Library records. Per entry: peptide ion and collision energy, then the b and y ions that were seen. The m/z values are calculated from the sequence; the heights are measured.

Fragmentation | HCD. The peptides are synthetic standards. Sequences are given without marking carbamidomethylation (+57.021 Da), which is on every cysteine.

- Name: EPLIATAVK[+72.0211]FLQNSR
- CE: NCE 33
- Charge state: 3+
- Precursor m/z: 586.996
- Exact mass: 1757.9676
#m/z (Th)	height	Annotation
175.119	128	y1
262.151	74	y2
309.172	26	y5++
340.187	28	b3
376.194	214	y3
453.271	26	b4
482.764	63	y7++
504.252	485	y4
524.308	37	b5
532.298	22	y8++
617.337	551	y5
618.341	154	y10++
696.393	135	b7
764.405	1000	y6
795.461	133	b8
964.521	278	y7
1063.589	35	y8

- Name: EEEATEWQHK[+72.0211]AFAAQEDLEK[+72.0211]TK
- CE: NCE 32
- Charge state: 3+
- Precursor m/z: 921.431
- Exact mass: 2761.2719
#m/z (Th)	height	Annotation
147.113	1000	y1
259.092	493	b2
388.135	210	b3
448.277	452	y3
459.172	265	b4
577.319	122	y4
689.262	188	b6
690.403	284	y5
805.430	708	y6
875.342	70	b7
880.447	102	y14++
934.473	628	y7
1062.531	471	y8
1133.568	750	y9
1152.561	68	y18++
1204.606	754	y10
1252.601	308	y20++
1340.575	228	b10
1351.674	139	y11
1411.612	41	b11
1622.827	141	y13
1700.755	69	b14
1759.886	61	y14

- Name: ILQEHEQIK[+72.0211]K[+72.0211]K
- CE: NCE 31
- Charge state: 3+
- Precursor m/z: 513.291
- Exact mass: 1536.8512
#m/z (Th)	height	Annotation
147.113	1000	y1
227.175	283	b2
311.171	54	b5++
330.718	21	y4++
347.229	564	y2
355.234	17	b3
439.722	66	b7++
496.264	953	b8++
527.798	104	y7++
547.345	145	y3
592.320	125	y8++
621.336	4	b5
656.349	277	y9++
660.429	61	y4
696.380	19	b10++
712.891	667	y10++
788.488	33	y5
878.437	49	b7
917.530	69	y6
991.521	11	b8
1054.589	126	y7
1183.632	78	y8

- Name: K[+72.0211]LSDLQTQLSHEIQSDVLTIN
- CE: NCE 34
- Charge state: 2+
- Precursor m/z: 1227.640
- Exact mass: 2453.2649
#m/z (Th)	height	Annotation
133.061	480	y1
246.145	622	y2
314.207	1000	b2
347.193	156	y3
401.239	718	b3
516.266	905	b4
629.350	465	b5
726.870	243	b12++
757.409	271	b6
847.441	99	b14++
948.471	676	b16++
986.515	225	b8
1099.599	136	b9
1323.690	140	b11
1452.733	577	b12
1565.817	476	b13
1693.875	219	b14
1895.935	110	b16

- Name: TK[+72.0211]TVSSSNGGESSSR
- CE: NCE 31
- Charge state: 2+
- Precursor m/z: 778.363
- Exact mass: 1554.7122
#m/z (Th)	height	Annotation
175.119	69	y1
262.151	41	y2
302.171	898	b2
340.154	12	y7++
349.183	54	y3
397.175	13	y8++
403.219	600	b3
436.215	129	y4
484.207	4	y10++
502.287	41	b4
527.723	17	y11++
565.258	26	y5
577.258	8	y12++
589.319	27	b5
622.279	47	y6
627.781	11	y13++
676.351	8	b6
679.301	133	y7
793.344	110	y8
877.426	1	b8
880.375	214	y9
934.448	5	b9
967.408	374	y10
991.469	8	b10
1054.440	1000	y11
1153.508	431	y12
1254.556	848	y13

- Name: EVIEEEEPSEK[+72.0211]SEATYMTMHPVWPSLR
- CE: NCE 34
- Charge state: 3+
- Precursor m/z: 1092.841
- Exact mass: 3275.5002
#m/z (Th)	height	Annotation
175.119	282	y1
229.118	558	b2
471.245	87	b4
472.288	801	y4
600.288	82	b5
658.367	205	y5
854.488	1000	y7
953.453	137	y16++
991.547	299	y8
1042.458	170	b9
1122.588	78	y9
1210.075	179	y20++
1223.635	151	y10
1354.676	96	y11
1905.899	88	y16

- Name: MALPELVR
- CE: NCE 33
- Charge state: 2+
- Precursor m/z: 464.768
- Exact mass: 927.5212
#m/z (Th)	height	Annotation
175.119	113	y1
203.085	461	b2
274.187	21	y2
307.187	288	y5++
316.169	59	b3
363.729	13	y6++
387.271	129	y3
516.314	123	y4
613.367	1000	y5
726.451	184	y6
797.488	188	y7